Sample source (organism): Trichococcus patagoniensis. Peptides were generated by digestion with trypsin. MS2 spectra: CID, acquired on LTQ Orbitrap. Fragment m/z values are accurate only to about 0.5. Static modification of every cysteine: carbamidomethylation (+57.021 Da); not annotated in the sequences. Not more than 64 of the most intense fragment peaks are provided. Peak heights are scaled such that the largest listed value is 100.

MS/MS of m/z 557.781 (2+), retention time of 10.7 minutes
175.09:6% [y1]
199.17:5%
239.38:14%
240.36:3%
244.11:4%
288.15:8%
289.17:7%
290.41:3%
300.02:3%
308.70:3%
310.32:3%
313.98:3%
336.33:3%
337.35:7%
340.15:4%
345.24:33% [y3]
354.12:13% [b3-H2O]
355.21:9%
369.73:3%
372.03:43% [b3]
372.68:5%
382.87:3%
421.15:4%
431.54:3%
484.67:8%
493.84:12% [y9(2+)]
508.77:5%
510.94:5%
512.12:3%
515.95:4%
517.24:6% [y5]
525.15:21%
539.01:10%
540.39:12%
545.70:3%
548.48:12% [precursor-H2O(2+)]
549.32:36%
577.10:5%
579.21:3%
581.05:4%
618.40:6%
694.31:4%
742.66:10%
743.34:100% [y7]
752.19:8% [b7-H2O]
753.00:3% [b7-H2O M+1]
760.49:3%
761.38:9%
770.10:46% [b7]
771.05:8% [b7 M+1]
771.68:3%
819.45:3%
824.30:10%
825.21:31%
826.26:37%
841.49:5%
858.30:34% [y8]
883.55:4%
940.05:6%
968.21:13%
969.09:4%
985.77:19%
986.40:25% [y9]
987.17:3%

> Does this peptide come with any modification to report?
No reportable modification.

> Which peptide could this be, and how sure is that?
KQDPEGDLGR, 0.99

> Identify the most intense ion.
The peak at m/z 743.34 is assigned to y7, which represents the last 7 residues (PEGDLGR), charge 1+.

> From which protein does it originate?
LytR family transcriptional attenuator (C8U37_102135, A0A2T5IQC6), residues 218 to 227.

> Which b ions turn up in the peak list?
b3 and b7.